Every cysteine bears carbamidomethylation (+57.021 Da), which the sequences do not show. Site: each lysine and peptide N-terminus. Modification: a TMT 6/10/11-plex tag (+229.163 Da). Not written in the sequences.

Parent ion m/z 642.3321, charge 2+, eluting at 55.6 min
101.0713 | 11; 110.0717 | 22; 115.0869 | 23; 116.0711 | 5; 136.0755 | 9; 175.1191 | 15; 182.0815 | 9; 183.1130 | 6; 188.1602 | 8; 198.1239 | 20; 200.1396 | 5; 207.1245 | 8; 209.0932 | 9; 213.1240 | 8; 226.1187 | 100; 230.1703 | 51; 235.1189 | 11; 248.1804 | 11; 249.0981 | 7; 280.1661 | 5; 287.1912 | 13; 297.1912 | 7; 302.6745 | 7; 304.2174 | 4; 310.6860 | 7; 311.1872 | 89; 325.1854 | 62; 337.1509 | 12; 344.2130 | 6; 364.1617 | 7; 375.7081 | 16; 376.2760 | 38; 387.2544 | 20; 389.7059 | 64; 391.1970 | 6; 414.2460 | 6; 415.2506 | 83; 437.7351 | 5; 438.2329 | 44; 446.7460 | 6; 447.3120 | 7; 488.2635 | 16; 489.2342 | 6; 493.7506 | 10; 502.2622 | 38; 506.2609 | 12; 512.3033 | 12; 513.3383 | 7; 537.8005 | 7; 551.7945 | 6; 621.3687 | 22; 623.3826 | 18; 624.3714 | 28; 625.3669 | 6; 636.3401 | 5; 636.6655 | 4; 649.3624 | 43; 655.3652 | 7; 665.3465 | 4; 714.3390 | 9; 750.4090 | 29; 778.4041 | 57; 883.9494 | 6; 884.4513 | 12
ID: GQPHEPQVY
Confidence: very strong, 99%
Also possible: none in contention
Modifications: only the fixed ones | Elemental formula: C55[13C]4H87N14[15N]O17 | Monoisotopic mass: 1282.6509 Da | Bonds covered: 8 of 8 | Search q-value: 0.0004 | Measured neutral mass: 1282.650 Da | Specificity: one end was not made by the enzyme
Peak labels: imm(Q) = 101.0713, imm(H) = 110.0717, imm(Y) = 136.0755, y1+ = 182.0815, internal-QP-CO = 198.1239, internal-PH-CO = 207.1245, internal-QP = 226.1187, whole tag = 230.1703, internal-PH = 235.1189, b1+ = 287.1912, b4++ = 325.1854, internal-PHE = 364.1617, a2+ = 387.2544, b5++ = 389.7059, y3-H2O+ = 391.1970, b2+ = 415.2506, b6++ = 438.2329, y4-NH3+ = 489.2342, b7-NH3++ = 493.7506, b7++ = 502.2622, y4+ = 506.2609, b3+ = 512.3033, b8++ = 551.7945, a4+ = 621.3687, b4+ = 649.3624, a5+ = 750.4090, b5+ = 778.4041

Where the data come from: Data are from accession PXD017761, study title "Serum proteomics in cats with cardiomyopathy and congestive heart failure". Taxon: Felis catus. Sample conditions: material: serum. Enzymatic digestion was performed using trypsin. Spectra were acquired on Q Exactive.